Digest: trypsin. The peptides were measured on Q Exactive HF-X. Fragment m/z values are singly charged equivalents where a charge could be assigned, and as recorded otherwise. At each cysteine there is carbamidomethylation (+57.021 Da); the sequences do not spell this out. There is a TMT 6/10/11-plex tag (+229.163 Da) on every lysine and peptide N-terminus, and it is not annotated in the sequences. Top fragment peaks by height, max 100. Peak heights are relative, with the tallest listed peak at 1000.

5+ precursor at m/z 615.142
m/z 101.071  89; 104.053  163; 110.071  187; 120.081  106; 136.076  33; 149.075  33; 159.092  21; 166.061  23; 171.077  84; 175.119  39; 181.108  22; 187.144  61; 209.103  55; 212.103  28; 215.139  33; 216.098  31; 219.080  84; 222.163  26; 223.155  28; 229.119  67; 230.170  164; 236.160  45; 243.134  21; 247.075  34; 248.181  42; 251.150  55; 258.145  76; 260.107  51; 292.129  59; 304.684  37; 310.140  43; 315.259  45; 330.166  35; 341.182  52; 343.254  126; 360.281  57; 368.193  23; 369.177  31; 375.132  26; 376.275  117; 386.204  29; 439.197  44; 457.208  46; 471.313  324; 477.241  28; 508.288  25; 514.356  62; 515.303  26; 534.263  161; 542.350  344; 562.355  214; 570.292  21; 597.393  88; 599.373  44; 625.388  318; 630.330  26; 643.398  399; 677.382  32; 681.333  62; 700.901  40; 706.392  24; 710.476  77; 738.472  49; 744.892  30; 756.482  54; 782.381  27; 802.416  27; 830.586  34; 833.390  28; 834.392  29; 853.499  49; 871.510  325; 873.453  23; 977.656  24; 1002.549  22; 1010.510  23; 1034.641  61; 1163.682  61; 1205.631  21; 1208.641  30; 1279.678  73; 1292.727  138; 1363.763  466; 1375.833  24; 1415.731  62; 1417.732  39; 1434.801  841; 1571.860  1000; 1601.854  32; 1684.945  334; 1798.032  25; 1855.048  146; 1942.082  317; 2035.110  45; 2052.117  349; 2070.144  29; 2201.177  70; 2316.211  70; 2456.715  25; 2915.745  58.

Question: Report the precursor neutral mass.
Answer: Computed: 3070.674 Da. Method: (m/z − 1.00728) × 5.

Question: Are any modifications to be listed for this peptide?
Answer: The answer is no.

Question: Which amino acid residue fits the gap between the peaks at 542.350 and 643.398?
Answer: The separation is 101.048, consistent with threonine (T) at residue mass 101.048.

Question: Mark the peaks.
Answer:
  376.275 y1 +K
  562.355 y2 +W
  677.382 y3 +D
  1034.641 y4 +K
  1163.682 y5 +E
  1292.727 y6 +E
  1363.763 y7 +A
  1434.801 y8 +A
  1571.860 y9 +H
  1684.945 y10 +I
  1798.032 y11 +I
  1855.048 y12 +G
  1942.082 y13 +S
  2070.144 y14 +Q
  2201.177 y15 +M
  2316.211 y16 +D
  343.254 b1 +L
  471.313 b2 +Q
  542.350 b3 +A
  643.398 b4 +T
  756.482 b5 +L
  871.510 b6 +D
  1002.549 b7 +M
  2052.117 y14-H2O
  625.388 b4-H2O
  738.472 b5-H2O
  853.499 b6-H2O
  315.259 a1
  514.356 a3
  181.108 int(HA-CO)
  187.144 int(TL-CO)
  209.103 int(HA)
  215.139 int(TL)
  216.098 int(QS)
  219.080 int(DM-CO)
  223.155 int(IH-CO)
  229.119 int(LD)
  247.075 int(DM)
  251.150 int(IH)
  258.145 int(SGI)
  260.107 int(MQ)
  330.166 int(TLD)
  375.132 int(DMQ)
  386.204 int(QSGI)
  101.071 Imm-Q
  104.053 Imm-M
  110.071 Imm-H
  159.092 Imm-W
  230.170 intact tag

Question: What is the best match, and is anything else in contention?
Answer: LQATLDMQSGIIHAAEEKDWK (confident)

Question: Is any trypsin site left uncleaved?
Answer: Yes: after K18 (1 in all).